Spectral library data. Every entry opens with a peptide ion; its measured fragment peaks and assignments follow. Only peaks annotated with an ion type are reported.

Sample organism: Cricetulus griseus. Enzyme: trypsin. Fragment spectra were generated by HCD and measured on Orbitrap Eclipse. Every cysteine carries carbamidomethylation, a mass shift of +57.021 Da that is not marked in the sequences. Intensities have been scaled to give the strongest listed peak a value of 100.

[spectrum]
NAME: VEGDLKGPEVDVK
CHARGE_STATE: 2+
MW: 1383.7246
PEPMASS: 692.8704
#mass;Relative (%);Annotation
1238.625;14;b12
1156.620;29;y11
1139.558;73;b11
984.573;22;y9
925.461;18;b9
871.489;42;y8
743.394;96;y7
686.373;17;y6
643.337;31;y12^2+
578.815;42;y11^2+
514.251;17;b5
492.790;14;y9^2+
486.256;18;a5
401.168;34;b4
361.209;15;y3
246.182;100;y2
229.119;35;b2
201.124;31;a2
147.113;46;y1
130.086;18;y1-NH3
129.102;52;y1-H2O
P(correct): 99%